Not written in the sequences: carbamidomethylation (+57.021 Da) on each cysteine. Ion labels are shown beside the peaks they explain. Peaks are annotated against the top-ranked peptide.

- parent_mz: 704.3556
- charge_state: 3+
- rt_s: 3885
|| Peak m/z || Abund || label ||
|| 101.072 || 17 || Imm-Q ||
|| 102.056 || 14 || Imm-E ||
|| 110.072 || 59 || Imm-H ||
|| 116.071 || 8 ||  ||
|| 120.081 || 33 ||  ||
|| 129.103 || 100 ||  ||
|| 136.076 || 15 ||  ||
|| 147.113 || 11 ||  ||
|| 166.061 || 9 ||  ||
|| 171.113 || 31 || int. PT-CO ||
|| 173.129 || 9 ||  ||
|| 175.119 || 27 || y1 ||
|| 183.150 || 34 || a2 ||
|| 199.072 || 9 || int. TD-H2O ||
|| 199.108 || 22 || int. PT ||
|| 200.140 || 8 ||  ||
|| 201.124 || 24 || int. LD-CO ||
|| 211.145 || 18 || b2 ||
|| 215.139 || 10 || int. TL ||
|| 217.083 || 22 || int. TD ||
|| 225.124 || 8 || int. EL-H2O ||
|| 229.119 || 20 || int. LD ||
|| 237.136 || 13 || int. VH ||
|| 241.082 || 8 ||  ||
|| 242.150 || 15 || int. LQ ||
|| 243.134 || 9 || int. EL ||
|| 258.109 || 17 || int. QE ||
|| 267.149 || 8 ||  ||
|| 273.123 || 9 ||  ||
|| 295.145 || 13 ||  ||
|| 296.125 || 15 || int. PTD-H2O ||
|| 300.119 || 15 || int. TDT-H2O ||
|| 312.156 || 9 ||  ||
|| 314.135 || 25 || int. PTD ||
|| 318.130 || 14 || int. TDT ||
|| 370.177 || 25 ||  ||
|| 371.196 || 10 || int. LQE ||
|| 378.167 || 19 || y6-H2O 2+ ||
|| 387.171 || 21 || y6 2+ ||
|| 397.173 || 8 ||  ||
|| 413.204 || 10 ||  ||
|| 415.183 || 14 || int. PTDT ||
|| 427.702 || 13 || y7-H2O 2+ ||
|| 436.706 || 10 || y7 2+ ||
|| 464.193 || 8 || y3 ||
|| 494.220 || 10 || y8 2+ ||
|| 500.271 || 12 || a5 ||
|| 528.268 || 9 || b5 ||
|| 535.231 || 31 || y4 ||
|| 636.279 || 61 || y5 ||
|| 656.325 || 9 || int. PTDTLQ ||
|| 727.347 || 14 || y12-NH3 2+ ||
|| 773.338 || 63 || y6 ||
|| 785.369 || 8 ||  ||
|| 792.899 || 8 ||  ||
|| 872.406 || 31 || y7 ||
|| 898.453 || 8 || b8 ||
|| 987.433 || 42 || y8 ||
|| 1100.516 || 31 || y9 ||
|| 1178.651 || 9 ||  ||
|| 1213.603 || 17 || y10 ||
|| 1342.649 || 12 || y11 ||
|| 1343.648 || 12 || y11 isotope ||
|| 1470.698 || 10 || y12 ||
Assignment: LPTDTLQELLDVHTACER (high, 99%)
Calculated mass: 2110.0365 Da | Mass error: +4.0 ppm | Bonds covered: 13 of 17 | Precursor neutral mass: 2110.045 Da | Residues whose order the peaks leave open: L1-P2, T3-T5, C16-E17

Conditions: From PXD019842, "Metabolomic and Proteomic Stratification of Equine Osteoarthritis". The sample was taken from Equus caballus. Sample conditions: material: synovial fluid; extract: ProteoMiner depleted. Proteins were cut into peptides with trypsin. Measured on Q Exactive.